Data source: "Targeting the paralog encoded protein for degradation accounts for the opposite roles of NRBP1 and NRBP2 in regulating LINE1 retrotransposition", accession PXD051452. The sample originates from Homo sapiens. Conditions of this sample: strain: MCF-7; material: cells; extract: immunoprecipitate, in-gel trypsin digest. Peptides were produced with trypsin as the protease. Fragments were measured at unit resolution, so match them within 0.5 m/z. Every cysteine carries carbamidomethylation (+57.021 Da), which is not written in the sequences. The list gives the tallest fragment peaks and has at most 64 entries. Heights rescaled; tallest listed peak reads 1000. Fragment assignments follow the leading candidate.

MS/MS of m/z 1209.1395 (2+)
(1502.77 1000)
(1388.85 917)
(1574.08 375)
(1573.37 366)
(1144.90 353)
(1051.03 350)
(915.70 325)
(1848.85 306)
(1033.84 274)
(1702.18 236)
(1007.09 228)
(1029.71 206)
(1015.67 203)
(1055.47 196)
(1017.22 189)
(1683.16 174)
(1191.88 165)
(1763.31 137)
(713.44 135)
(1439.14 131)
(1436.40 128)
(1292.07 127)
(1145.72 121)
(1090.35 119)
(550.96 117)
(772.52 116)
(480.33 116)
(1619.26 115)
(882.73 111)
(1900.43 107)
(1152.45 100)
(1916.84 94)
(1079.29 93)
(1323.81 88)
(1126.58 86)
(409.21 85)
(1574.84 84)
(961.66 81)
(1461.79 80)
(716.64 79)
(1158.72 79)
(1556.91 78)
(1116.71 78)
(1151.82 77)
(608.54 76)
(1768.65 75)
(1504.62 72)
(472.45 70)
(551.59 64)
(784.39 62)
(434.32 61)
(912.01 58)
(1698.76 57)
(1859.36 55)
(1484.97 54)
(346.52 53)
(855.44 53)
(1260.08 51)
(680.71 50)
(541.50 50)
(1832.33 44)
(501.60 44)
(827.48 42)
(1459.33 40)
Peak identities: 480.33 (b5-H2O), 501.60 (y5), 541.50 (a6), 551.59 (b6-H2O), 716.64 (b7), 827.48 (b8-NH3), 915.70 (b9), 961.66 (y8), 1017.22 (y18^2+), 1029.71 (b10), 1126.58 (b11), 1292.07 (y11), 1388.85 (y12), 1484.97 (y13-H2O), 1502.77 (y13), 1556.91 (y14-NH3), 1574.08 (y14), 1698.76 (b16), 1702.18 (y15), 1848.85 (y16), 1916.84 (b17)
Best hit: SILALAFQANPNSEEIW[Dioxidation]LAAVK (90%)
Molecular formula: C110H173N27O34 | Theoretical neutral mass: 2416.2638 Da | Bonds covered: 10 of 21 | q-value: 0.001 | From protein: Pre-mRNA-processing factor 6 (PRPF6, O94906) | Residues: 629-650 | Species: Homo sapiens | Measured neutral mass: 2416.264 Da | Stretches of unproven order: S1-A4, L5-A6, N12-E14, E15-I16, L18-K22